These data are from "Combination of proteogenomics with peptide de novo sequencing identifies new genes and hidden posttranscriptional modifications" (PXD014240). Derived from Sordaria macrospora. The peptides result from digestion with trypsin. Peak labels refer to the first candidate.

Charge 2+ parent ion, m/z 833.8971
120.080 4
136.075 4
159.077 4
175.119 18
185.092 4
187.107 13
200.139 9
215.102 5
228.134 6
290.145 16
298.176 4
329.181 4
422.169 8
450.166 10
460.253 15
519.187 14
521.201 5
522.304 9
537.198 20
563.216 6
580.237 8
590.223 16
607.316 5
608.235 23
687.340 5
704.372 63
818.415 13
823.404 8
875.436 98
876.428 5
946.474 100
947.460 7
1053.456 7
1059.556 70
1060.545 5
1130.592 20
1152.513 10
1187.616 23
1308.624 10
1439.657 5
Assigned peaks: y1 at 175.119 | y2 at 290.145 | y4 at 460.253 | y5 at 607.316 | y6 at 704.372 | y7 at 818.415 | y8 at 875.436 | y9 at 946.474 | y10 at 1059.556 | y11 at 1130.592 | y12 at 1187.616 | b2 at 159.077 | b4 at 329.181 | b6 at 537.198 | b7 at 608.235 | y6-NH3 at 687.340 | b6-H2O at 519.187 | b7-H2O at 590.223 | a7 at 580.237 | Imm-F at 120.080
Matches: {"SALGC[Trioxidation]GALAGNPFGIDR": 0.90}
PTMs: trioxidation on C5
Calculated monoisotopic mass: 1665.7781 Da
Error: +0.9 ppm
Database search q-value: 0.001
From protein: argininosuccinate lyase (SMACR_03590, A0A8S9A7M6)
Stretches of unproven order: S1-A2, L3-G4, G14-I15